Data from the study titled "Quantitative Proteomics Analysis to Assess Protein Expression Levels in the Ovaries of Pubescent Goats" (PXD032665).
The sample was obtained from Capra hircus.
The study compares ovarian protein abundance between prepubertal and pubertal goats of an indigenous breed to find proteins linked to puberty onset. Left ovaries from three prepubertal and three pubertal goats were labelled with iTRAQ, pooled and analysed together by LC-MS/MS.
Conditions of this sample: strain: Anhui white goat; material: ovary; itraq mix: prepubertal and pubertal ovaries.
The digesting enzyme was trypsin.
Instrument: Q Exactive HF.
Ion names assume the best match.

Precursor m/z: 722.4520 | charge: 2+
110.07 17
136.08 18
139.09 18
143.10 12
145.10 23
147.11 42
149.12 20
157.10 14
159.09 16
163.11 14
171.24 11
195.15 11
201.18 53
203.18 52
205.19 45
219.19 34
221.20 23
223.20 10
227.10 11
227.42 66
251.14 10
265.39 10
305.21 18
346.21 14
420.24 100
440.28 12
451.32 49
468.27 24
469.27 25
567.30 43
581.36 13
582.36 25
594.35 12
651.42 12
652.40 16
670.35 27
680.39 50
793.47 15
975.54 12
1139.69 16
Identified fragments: 451.32 [y1 +K(itraq8)], 651.42 [y3 +SL], 420.24 [b1 +(itraq8)-D], 567.30 [b2 +F], 680.39 [b3 +L], 793.47 [b4 +L], 652.40 [a3], 305.21 [whole tag]
Assignment: (itraq8)-DFLLSLK(itraq8) (prob. 0.90)
Mods: an iTRAQ 8-plex tag on the N-terminus and an iTRAQ 8-plex tag on K7
Theoretical neutral mass: 1442.8958 Da
Intensity explained: 30%
Backbone bonds with an ion: 5 of 6
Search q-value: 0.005